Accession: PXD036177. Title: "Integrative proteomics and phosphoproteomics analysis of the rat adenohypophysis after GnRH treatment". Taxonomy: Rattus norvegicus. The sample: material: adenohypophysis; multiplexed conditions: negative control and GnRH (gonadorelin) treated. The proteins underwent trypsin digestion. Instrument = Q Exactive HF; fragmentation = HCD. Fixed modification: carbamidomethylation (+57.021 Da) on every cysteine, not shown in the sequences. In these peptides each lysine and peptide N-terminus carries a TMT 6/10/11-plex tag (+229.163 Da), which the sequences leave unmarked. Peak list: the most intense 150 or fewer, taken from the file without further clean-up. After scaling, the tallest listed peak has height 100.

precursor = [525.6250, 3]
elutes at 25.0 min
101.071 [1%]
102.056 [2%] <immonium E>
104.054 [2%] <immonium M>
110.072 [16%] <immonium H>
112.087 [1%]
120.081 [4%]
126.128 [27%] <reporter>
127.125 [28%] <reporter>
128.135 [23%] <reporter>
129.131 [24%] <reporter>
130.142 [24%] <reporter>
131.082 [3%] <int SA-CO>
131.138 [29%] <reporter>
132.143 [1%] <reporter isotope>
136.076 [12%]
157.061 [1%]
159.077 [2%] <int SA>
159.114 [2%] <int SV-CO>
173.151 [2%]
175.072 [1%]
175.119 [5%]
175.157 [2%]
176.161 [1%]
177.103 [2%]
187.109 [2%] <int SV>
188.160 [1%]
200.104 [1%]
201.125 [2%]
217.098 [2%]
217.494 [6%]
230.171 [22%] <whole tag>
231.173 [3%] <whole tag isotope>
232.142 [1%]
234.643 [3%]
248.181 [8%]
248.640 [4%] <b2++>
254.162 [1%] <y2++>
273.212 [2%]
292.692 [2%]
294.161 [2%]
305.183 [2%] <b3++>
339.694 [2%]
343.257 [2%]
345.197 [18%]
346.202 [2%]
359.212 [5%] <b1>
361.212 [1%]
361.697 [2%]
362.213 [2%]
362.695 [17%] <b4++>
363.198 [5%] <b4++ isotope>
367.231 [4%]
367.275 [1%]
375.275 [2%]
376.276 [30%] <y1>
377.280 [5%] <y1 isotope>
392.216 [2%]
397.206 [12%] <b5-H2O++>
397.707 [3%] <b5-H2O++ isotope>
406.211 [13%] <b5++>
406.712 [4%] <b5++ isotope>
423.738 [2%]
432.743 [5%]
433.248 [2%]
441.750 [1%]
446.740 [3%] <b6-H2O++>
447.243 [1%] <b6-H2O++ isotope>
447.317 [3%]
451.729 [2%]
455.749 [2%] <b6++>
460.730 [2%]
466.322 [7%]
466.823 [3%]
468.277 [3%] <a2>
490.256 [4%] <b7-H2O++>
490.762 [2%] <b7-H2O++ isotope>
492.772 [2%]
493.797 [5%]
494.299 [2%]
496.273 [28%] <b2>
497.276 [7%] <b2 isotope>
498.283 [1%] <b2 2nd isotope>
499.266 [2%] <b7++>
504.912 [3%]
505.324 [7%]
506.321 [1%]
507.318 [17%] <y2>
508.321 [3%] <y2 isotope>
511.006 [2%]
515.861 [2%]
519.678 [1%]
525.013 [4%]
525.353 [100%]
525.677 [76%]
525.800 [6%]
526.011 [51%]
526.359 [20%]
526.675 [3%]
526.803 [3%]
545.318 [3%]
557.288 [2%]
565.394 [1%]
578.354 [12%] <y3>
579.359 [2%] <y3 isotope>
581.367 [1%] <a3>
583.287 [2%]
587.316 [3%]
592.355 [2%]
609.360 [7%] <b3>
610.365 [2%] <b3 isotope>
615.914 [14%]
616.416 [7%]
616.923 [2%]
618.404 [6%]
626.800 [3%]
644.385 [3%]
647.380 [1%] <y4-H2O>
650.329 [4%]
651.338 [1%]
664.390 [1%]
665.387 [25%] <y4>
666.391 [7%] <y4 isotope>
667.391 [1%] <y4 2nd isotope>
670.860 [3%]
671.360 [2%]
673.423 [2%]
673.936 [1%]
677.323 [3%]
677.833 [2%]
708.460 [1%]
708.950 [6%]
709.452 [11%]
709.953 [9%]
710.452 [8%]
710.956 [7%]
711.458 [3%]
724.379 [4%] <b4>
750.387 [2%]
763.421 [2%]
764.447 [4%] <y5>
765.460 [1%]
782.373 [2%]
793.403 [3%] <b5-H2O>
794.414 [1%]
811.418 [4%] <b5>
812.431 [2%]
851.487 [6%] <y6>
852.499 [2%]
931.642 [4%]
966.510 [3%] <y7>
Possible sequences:
1) EHIN(+0.98)SVSAMK - 99%
Modified residues: deamidation on N4
Theoretical neutral mass: 1573.8540 Da
Bonds covered: 9 of 9
Precursor neutral mass: 1573.853 Da
Order taken from the database: none